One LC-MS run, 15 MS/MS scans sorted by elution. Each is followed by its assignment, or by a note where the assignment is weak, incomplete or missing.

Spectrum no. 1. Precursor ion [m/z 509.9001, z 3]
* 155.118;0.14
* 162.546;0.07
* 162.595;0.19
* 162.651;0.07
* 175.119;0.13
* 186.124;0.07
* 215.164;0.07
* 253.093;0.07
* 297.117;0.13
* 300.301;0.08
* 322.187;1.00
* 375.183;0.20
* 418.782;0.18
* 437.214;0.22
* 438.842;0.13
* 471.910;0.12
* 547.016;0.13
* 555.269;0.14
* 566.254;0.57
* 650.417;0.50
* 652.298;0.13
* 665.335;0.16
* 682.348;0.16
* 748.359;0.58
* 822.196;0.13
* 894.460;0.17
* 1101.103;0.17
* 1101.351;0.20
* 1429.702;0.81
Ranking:
1. [Gln->pyro-Glu]-QQGEKKS[Phospho]IEDFR (good)
Peak assignments: 175.119 -> y1 | 322.187 -> y2 | 437.214 -> y3 | 566.254 -> y4 | 297.117 -> b3 | 682.348 -> b6 | 748.359 -> y6-H3PO4

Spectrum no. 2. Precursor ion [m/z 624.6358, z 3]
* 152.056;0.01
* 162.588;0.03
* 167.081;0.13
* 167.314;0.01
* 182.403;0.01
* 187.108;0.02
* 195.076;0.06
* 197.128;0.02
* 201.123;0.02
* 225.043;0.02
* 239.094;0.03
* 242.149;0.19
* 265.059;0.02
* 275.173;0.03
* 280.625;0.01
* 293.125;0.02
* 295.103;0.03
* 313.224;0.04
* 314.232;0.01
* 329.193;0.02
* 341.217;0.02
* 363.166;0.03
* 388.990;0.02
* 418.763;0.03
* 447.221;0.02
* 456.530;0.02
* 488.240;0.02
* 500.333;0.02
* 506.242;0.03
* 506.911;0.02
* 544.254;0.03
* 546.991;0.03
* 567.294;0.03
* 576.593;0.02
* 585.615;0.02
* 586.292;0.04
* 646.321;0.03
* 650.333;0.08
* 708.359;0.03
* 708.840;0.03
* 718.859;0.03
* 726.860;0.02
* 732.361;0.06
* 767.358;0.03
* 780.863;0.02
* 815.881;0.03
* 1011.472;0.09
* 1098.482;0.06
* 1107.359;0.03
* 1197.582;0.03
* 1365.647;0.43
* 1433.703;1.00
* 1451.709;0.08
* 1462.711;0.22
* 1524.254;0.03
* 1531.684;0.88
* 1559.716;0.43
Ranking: no reliable match

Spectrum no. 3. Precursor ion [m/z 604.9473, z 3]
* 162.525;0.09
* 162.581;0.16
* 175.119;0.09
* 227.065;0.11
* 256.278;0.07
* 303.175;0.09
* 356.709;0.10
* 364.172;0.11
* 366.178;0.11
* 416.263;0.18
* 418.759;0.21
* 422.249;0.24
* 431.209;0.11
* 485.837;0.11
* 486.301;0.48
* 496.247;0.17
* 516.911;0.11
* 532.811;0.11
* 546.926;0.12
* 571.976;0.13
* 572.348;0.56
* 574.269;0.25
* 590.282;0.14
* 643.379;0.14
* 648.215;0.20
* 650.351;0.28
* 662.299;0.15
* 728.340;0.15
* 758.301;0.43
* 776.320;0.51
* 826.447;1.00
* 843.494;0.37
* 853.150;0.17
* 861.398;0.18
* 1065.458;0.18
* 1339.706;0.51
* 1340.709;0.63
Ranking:
1. SDRGEGSSIGGS[Phospho]AGVLQR (good)
Peak assignments: 175.119 -> y1 | 303.175 -> y2 | 416.263 -> y3 | 572.348 -> y5 | 643.379 -> y6 | 776.320 -> b8 | 356.709 -> y7-H3PO4(2+) | 826.447 -> y9-H3PO4 | 758.301 -> b8-H2O

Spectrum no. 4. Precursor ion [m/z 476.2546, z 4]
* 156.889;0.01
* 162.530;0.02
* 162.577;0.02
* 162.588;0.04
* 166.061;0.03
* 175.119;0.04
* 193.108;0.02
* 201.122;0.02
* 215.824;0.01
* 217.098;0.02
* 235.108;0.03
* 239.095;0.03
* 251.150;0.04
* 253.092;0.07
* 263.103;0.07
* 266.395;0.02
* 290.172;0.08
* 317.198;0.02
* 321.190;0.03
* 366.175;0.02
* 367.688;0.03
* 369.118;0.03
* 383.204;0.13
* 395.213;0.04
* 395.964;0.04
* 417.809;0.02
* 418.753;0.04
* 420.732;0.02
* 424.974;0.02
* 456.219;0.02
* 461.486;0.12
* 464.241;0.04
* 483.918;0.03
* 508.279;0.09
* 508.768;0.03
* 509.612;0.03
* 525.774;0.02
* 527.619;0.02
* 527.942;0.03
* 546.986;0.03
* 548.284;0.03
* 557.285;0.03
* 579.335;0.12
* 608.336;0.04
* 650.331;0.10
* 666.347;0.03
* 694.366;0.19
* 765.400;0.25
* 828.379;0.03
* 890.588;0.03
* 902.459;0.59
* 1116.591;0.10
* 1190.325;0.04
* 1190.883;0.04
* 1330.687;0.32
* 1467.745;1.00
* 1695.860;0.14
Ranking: no peptide assigned

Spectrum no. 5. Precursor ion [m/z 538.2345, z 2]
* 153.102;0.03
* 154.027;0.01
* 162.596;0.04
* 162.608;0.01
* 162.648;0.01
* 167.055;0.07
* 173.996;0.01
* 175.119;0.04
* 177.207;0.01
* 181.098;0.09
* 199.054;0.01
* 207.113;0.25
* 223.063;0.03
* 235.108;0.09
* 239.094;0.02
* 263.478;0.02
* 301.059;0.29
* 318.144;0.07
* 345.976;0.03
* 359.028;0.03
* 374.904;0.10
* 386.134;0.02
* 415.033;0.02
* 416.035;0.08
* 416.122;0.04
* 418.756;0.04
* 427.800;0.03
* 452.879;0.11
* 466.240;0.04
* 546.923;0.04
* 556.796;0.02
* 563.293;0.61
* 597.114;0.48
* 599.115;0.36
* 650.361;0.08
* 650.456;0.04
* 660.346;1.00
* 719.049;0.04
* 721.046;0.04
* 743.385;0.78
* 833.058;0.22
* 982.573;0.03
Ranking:
1. SFT[Phospho]PPYQR (fair)
Peak assignments: 175.119 -> y1 | 466.240 -> y3 | 563.293 -> y4 | 660.346 -> y5 | 235.108 -> b2 | 416.122 -> b3 | 743.385 -> y6-H3PO4 | 318.144 -> b3-H3PO4 | 207.113 -> a2

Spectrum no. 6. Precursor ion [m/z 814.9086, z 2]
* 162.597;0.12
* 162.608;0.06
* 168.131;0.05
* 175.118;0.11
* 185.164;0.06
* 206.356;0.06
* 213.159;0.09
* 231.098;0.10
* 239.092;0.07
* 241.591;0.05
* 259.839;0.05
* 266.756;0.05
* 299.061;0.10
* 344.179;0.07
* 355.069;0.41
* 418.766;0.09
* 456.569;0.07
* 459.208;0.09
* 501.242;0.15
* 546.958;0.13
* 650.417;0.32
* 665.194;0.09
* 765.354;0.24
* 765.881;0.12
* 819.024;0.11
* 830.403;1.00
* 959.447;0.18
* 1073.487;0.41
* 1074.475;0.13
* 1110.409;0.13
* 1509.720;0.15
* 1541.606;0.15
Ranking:
1. LVTELNEPLSNEDR (good)
Peak assignments: 175.118 -> y1 | 830.403 -> y7 | 959.447 -> y8 | 1073.487 -> y9 | 213.159 -> b2 | 185.164 -> a2 | 344.179 -> internal TEL

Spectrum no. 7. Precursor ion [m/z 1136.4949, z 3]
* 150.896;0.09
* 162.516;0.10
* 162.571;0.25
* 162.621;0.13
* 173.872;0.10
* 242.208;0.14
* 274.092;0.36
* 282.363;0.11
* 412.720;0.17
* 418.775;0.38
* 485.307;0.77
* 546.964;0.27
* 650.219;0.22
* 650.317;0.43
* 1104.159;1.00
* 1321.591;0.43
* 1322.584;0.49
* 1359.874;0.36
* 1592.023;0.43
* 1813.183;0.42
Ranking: no reliable match

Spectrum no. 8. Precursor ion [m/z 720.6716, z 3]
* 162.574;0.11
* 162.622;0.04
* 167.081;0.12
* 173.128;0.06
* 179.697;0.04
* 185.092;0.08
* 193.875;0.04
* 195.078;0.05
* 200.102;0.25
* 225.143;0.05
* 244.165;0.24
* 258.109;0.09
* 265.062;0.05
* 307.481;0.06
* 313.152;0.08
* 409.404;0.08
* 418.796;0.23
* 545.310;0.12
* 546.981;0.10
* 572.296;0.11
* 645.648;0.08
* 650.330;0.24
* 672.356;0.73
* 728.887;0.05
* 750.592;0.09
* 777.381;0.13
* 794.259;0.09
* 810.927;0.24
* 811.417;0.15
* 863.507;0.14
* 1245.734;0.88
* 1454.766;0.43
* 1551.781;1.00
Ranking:
1. [Acetyl]-AAQEPS[Phospho]PPSSLEGNKPGFPK (fair)
2. [Acetyl]-AAQEPSPPSS[Phospho]LEGNKPGFPK (speculative)
3. [Acetyl]-AAQEPSPPS[Phospho]SLEGNKPGFPK (speculative)
The fragments leave the site open.
Peak assignments (best match): 244.165 -> y2 | 545.310 -> y5 | 1454.766 -> y14 | 185.092 -> b2 | 313.152 -> b3 | 810.927 -> y16-H3PO4(2+) | 167.081 -> b2-H2O

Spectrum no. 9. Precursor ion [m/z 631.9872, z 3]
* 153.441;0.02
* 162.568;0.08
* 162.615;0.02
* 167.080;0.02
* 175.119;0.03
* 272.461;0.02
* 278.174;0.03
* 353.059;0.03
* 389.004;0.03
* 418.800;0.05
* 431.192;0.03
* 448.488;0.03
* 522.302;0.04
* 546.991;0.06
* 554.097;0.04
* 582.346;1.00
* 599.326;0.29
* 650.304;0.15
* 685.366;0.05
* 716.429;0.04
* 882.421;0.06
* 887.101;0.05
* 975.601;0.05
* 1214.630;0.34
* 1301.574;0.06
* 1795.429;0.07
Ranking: no peptide assigned

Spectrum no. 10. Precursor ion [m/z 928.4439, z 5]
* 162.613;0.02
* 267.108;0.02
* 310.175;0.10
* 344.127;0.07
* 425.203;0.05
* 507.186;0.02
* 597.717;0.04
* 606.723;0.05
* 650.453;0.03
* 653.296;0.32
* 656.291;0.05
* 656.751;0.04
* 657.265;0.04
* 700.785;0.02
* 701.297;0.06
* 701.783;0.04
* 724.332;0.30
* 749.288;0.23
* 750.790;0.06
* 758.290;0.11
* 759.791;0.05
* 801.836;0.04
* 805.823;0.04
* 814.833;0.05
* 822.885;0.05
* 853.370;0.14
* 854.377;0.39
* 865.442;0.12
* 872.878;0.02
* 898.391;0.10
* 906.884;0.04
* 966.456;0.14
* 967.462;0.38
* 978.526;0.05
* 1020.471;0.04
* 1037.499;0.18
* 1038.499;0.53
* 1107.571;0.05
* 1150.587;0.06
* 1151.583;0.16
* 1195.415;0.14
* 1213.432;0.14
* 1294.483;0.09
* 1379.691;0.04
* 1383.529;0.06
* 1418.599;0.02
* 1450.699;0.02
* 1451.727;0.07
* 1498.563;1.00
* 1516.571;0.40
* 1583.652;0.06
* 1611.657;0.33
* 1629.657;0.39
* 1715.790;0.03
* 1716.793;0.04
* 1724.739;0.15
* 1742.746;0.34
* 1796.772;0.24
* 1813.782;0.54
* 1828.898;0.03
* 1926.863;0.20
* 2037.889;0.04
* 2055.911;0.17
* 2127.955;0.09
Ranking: unassigned

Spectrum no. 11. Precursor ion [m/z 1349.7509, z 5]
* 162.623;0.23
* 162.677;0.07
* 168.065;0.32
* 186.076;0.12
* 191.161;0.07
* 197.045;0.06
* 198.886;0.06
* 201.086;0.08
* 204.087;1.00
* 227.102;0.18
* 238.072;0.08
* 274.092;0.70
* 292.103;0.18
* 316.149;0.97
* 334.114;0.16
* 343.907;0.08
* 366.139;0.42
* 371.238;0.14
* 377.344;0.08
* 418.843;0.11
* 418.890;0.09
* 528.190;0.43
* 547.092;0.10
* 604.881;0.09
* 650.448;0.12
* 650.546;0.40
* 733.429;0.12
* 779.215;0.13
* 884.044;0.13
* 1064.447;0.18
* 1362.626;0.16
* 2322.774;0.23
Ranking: not identified

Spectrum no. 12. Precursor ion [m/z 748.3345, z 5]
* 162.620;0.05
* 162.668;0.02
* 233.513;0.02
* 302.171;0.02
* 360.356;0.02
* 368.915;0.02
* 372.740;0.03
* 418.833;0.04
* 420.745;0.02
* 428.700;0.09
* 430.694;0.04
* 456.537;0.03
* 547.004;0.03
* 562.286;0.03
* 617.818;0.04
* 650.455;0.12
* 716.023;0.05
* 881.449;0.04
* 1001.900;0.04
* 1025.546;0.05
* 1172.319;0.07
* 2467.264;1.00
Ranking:
1. S[Phospho]QSDDEEDEGVPASYHTVSFQLLDLMHTLHTR (speculative)
2. SQS[Phospho]DDEEDEGVPASYHTVSFQLLDLMHTLHTR (speculative)
The fragments leave the site open.
Peak assignments (best match): 562.286 -> y9(2+) | 2467.264 -> y21 | 1172.319 -> b10

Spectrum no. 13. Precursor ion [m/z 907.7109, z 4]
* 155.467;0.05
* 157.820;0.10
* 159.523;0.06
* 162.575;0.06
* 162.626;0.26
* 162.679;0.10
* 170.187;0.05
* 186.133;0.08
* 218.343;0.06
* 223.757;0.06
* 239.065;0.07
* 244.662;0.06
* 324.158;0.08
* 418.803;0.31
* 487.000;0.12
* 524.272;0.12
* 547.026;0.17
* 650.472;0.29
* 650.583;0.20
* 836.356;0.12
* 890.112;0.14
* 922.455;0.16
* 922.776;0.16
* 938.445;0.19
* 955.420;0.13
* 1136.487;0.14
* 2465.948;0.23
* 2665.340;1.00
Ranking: no peptide assigned

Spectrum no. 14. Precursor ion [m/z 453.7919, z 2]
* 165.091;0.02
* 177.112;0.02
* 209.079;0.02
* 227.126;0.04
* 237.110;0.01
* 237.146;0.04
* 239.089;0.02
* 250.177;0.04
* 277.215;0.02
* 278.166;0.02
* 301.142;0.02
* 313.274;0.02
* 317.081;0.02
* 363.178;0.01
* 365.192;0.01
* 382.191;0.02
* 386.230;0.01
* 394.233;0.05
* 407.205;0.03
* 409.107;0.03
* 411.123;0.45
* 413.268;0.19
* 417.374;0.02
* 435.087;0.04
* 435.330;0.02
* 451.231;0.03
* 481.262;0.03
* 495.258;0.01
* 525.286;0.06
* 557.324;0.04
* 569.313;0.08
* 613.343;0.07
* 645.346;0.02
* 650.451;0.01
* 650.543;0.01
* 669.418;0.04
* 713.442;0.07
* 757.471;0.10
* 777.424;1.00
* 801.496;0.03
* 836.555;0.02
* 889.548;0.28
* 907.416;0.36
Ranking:
1. RPPKRPR (tentative)
Peak assignments: none made

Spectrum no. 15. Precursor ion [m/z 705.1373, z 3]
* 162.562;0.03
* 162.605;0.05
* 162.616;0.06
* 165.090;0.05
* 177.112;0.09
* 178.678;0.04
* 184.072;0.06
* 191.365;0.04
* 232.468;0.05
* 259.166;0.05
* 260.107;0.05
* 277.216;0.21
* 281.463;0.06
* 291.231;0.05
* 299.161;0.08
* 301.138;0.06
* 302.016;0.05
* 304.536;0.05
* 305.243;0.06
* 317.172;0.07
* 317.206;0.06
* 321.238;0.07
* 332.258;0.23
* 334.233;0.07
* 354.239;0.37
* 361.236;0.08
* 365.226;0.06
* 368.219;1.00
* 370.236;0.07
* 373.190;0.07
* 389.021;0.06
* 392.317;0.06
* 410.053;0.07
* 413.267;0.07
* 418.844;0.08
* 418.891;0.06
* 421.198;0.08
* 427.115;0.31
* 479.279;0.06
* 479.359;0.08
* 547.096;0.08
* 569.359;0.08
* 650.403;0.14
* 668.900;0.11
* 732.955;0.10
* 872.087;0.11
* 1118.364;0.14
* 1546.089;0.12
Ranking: no confident match

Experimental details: Sample species: Carassius carassius. Conditions of this sample: material: brain; extract: phosphopeptides (TiO2 enrichment). Digest: trypsin. Tandem mass spectra were obtained on Q Exactive.